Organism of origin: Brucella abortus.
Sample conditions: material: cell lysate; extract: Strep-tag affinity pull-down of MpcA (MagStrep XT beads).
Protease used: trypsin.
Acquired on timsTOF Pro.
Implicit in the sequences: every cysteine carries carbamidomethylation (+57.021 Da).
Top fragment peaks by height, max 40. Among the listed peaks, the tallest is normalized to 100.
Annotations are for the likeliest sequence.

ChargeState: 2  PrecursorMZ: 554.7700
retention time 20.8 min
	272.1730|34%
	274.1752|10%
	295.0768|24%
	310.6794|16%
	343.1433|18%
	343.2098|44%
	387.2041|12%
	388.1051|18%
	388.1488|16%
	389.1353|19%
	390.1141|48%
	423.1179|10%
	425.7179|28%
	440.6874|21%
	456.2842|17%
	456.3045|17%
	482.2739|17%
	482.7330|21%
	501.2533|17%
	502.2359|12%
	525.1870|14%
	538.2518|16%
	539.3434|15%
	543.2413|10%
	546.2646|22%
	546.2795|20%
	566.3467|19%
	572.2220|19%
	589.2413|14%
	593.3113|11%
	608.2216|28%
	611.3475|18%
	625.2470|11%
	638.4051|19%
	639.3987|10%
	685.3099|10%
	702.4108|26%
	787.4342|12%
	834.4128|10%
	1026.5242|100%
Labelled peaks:
272.17 → y2 +PR
343.21 → y3 +A
456.28 → y4 +L
343.14 → b3-CH4SO
389.14 → b3-H2O
390.11 → b3-NH3
546.26 → precursor-NH3²⁺
525.19 → internal MM[Oxidation]M[Oxidation]V
Ranking:
1) QMM[Oxidation]M[Oxidation]VLAPR [80%]
2) QM[Oxidation]MM[Oxidation]VLAPR [10%]
Taxon: Brucella abortus
Neutral mass: 1107.525 Da